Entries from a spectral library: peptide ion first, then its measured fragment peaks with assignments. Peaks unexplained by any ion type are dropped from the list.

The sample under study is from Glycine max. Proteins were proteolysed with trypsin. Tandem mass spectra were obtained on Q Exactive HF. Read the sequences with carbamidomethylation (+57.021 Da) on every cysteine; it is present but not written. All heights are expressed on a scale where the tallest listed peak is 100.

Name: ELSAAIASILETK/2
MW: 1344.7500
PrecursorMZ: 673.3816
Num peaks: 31
102.055 13 a1
129.102 12 y1-H2O
130.086 7 y1-NH3
131.081 9 int. SA-CO
147.113 10 y1
157.134 7 int. AI-CO
159.076 17 int. SA
185.128 8 int. AI
201.123 8 int. LS
215.139 100 a2
225.123 16 b2-H2O
230.113 18 int. SAA
243.133 27 b2
248.160 26 y2
254.150 14 int. LSA-H2O
272.159 10 int. LSA
312.155 30 b3-H2O
343.197 11 int. LSAA
359.192 14 y3-H2O
377.203 14 y3
383.192 35 b4-H2O
385.246 7 int. IASI
454.227 19 b5-H2O
490.287 25 y4
603.370 7 y5
690.402 22 y6
761.439 46 y7
874.523 28 y8
945.560 20 y9
1016.597 10 y10
1103.631 21 y11
Probability: 99%

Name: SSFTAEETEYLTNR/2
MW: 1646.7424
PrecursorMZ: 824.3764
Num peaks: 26
120.081 100 F immonium
136.075 7 Y immonium
173.092 12 int. TA
175.071 10 b2
175.119 18 y1
201.086 11 int. AE
221.128 11 int. FT-CO
231.115 15 int. FT-H2O
235.107 9 int. SF
249.123 19 int. FT
289.160 11 y2
304.129 36 b3-H2O
322.141 8 b3
390.209 30 y3
405.177 19 b4-H2O
423.186 11 b4
476.210 11 b5-H2O
503.293 24 y4
666.356 39 y5
795.399 32 y6
896.447 64 y7
1025.486 57 y8
1136.531 24 y9-H2O
1154.531 75 y9
1225.568 69 y10
1326.616 40 y11
Probability: 99%

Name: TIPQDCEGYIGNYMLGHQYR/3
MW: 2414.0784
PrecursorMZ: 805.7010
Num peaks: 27
175.119 19 y1
187.144 91 a2
198.123 13 int. PQ-CO
215.139 15 b2
226.118 40 int. PQ
276.065 9 int. DC
302.153 8 y4(2+)
330.665 9 y5(2+)
338.182 16 y2
341.145 29 int. PQD
347.103 9 int. CEG
452.727 8 y7(2+)
462.129 8 int. DCEG
466.240 22 y3
501.179 10 int. PQDC
603.301 27 y4
630.223 14 int. PQDCE
660.320 100 y5
687.241 17 int. PQDCEG
773.404 72 y6
904.443 57 y7
988.424 8 y16(2+)
1067.509 20 y8
1181.558 15 y9
1221.543 8 y10-NH3
1238.578 60 y10
1351.663 22 y11
Probability: 99%